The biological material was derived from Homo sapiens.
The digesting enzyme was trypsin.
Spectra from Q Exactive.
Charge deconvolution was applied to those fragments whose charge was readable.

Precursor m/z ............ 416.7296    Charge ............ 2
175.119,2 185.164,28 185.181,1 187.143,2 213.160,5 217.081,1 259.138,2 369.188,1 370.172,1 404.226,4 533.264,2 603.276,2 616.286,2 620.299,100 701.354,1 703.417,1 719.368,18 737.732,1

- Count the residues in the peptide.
  Peptide length = 7 residues.

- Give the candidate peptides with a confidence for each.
  1) LVSEQTR: high

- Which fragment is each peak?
  175.119  y1 +R
404.226  y3 +QT
533.264  y4 +E
620.299  y5 +S
719.368  y6 +V
213.160  b2 +LV
259.138  y2-NH3
603.276  y5-NH3
701.354  y6-H2O
185.164  a2
217.081  SE internal

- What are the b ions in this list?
  b2.

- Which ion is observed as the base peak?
  That peak, m/z 620.299, is y5: the last 5 residues (SEQTR), charge 1+.

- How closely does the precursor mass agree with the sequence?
  Referenced to the computed m/z of 416.7298, the error is -0.5 ppm.

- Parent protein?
  Large ribosomal subunit protein uL15 (RPL27A, P46776), residues 81 to 87.